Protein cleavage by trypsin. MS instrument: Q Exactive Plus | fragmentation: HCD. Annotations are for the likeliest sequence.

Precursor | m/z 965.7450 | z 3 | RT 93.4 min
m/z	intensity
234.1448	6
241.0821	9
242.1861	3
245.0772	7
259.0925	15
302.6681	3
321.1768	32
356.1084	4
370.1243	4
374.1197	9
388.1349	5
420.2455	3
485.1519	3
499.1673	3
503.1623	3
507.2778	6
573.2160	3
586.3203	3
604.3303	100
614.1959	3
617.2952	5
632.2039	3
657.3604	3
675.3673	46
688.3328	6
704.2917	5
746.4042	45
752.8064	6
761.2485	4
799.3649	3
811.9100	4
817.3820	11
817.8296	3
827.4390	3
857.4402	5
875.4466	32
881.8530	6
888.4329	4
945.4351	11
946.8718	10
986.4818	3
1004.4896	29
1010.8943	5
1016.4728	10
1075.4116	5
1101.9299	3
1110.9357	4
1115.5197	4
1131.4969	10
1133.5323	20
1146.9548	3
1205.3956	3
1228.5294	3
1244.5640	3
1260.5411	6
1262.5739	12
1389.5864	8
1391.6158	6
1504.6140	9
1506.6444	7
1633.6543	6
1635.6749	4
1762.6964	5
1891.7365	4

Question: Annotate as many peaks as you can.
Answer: 234.1448 = y2, 241.0821 = internal EE-H2O, 242.1861 = b2, 245.0772 = internal ED, 259.0925 = internal EE, 302.6681 = y6++, 321.1768 = y3, 356.1084 = internal DEE-H2O, 370.1243 = internal EEE-H2O, 374.1197 = internal DEE, 388.1349 = internal EEE, 420.2455 = y4, 503.1623 = internal EEDE, 507.2778 = y5, 586.3203 = y6-H2O, 604.3303 = y6, 617.2952 = b5, 657.3604 = y7-H2O, 675.3673 = y7, 688.3328 = b6, 746.4042 = y8, 752.8064 = b13++, 799.3649 = b7-H2O, 817.3820 = b7, 857.4402 = y9-H2O, 875.4466 = y9, 881.8530 = b15++, 945.4351 = b8, 986.4818 = y10-H2O, 1004.4896 = y10, 1010.8943 = b17++, 1016.4728 = b9, 1075.4116 = b18++, 1101.9299 = b19-H2O++, 1110.9357 = b19++, 1115.5197 = y11-H2O, 1131.4969 = b10, 1133.5323 = y11, 1244.5640 = y12-H2O, 1260.5411 = b11, 1262.5739 = y12, 1389.5864 = b12, 1391.6158 = y13, 1504.6140 = b13, 1506.6444 = y14, 1633.6543 = b14, 1635.6749 = y15, 1762.6964 = b15, 1891.7365 = b16

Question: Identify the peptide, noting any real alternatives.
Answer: IKMEDAEQADEEDEEEEEAAPSVSSK
Probability: 99%

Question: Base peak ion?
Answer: m/z 604.3303 is labelled y6, which refers to the last 6 residues (PSVSSK), charge 1+.

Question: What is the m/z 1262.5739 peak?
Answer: The ion observed at m/z 1262.5739 is y12. It represents the last 12 residues (EEEEAAPSVSSK), charge 1+.